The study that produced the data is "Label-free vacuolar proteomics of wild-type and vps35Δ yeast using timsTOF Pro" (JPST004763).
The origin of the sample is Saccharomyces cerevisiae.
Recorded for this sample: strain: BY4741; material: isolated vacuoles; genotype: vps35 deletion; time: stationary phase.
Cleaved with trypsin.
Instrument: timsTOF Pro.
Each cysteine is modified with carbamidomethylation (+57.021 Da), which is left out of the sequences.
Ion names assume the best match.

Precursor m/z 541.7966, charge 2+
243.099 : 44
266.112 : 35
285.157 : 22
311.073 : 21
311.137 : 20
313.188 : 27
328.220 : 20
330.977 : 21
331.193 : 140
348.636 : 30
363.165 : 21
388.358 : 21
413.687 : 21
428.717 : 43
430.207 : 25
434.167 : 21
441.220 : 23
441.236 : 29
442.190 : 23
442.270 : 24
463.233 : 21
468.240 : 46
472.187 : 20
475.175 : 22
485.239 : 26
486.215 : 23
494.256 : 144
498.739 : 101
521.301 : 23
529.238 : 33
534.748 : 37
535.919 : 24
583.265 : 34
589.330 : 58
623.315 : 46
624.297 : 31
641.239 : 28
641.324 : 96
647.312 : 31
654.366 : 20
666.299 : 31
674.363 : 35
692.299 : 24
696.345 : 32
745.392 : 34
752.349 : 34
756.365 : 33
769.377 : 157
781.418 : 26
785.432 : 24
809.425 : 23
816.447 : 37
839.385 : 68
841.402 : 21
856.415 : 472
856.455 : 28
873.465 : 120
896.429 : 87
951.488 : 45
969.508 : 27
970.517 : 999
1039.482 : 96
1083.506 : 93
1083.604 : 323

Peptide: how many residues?
Length: 9 residues.

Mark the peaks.
331.19 -> y3, 494.26 -> y4, 641.32 -> y5, 769.38 -> y6, 856.42 -> y7, 428.72 -> y7²⁺, 969.51 -> y8, 442.27 -> b4, 589.33 -> b5, 313.19 -> y3-H2O, 623.32 -> y5-H2O, 624.30 -> y5-NH3, 752.35 -> y6-NH3, 839.39 -> y7-NH3, 951.49 -> y8-H2O, 363.17 -> int. SQF

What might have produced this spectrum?
- LLSQFYPSK - 99%

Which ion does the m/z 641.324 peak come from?
At m/z 641.324 the ion is y5, which denotes the last 5 residues (FYPSK), charge 1+.